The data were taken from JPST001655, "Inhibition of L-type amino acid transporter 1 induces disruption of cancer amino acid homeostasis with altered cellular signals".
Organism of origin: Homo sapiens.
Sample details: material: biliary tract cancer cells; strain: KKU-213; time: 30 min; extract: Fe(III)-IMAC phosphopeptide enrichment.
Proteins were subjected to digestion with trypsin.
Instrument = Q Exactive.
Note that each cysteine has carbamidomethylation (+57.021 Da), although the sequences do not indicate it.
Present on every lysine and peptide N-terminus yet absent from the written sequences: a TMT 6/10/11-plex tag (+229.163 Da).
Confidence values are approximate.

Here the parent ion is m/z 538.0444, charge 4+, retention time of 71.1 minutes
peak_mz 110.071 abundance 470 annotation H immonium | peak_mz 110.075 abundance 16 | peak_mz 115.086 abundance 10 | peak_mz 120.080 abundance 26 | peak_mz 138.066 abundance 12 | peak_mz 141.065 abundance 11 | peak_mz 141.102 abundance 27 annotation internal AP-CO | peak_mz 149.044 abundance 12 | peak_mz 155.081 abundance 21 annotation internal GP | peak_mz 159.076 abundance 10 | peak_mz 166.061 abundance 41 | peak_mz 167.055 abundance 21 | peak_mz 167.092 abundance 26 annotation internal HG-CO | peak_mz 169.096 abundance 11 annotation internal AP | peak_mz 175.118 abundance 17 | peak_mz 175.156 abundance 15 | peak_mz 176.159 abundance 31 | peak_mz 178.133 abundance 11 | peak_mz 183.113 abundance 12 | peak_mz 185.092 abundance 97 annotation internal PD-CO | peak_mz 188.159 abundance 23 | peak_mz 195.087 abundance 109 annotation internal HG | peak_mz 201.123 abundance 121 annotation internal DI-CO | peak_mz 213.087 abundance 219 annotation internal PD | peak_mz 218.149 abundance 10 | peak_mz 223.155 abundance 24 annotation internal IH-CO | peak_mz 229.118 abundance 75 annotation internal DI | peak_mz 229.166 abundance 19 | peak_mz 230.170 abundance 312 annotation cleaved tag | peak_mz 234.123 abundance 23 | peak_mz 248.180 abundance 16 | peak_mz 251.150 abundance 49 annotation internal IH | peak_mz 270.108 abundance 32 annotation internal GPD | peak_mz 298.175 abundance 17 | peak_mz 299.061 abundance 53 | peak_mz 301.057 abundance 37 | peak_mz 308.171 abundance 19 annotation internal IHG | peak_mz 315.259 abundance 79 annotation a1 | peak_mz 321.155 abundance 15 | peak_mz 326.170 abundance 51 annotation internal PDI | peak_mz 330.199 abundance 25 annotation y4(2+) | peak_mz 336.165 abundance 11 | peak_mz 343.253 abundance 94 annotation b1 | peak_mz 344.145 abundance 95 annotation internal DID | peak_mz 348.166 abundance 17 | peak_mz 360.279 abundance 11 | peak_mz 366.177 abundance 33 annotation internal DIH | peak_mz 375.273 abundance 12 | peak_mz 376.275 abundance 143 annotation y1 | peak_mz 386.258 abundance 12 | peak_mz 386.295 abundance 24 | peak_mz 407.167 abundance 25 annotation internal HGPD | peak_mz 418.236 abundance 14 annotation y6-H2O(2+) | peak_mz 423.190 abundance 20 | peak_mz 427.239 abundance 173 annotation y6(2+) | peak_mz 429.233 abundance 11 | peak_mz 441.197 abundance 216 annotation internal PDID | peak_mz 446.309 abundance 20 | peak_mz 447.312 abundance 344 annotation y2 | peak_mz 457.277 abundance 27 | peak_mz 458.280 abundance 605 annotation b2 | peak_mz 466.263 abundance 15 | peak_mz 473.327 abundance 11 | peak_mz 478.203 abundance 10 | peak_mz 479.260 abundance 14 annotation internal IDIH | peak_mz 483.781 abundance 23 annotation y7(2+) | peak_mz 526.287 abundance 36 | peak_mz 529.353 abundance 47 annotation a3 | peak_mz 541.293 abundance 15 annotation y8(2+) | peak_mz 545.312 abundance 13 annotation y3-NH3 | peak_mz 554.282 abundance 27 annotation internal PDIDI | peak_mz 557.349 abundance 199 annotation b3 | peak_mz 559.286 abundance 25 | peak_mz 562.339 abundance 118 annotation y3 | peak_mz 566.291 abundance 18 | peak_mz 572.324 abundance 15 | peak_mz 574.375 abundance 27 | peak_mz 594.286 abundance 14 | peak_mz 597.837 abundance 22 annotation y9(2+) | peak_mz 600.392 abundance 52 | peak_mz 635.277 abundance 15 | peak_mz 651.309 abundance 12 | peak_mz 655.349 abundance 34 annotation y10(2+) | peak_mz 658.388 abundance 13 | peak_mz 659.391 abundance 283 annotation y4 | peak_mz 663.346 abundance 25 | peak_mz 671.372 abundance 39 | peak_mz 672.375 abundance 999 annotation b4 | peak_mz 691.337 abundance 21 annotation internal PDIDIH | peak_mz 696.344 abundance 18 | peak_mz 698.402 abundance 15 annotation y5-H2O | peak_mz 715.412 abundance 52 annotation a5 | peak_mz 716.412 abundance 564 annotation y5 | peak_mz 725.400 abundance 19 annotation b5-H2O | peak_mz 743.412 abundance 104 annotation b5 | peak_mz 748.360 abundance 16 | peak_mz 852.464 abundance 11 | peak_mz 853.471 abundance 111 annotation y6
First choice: IDVDAPDIDIHGPDAK, 99%
Mods: only the fixed ones; Elemental formula: C89[13C]8H155N21[15N]2O31; Explained intensity: 86%; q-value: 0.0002; Neutral mass: 2148.148 Da; Stretches of unproven order: none